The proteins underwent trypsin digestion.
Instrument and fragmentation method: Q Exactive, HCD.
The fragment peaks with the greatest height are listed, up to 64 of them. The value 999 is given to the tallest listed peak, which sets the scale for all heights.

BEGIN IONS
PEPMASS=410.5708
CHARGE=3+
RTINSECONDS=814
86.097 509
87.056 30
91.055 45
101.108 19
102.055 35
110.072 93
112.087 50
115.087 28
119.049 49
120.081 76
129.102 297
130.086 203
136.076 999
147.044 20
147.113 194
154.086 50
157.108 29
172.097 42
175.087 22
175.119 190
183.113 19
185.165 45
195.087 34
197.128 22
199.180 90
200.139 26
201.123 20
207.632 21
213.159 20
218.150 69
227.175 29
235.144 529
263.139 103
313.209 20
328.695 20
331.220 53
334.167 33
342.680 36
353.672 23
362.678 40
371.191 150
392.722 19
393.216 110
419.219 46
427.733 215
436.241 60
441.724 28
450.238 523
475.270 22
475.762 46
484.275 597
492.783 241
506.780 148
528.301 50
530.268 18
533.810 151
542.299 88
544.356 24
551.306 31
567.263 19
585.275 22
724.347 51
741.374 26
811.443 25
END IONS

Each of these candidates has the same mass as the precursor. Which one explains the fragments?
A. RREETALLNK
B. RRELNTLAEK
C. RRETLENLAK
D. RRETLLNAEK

Option C: RRETLENLAK.

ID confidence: secure, 99%
Identified fragments: 86.097: immonium L/I | 87.056: immonium N | 101.108: immonium K | 102.055: immonium E | 112.087: immonium R-17 | 129.102: y1-18 | 130.086: y1-17 | 147.113: y1 | 157.108: b2(2+) | 200.139: y2-18 | 201.123: y2-17 | 218.150: y2 | 313.209: b2 | 328.695: b5(2+) | 393.216: b6(2+) | 441.724: b7-17(2+) | 450.238: b7(2+) | 506.780: b8(2+) | 528.301: y9-18(2+) | 542.299: b9(2+)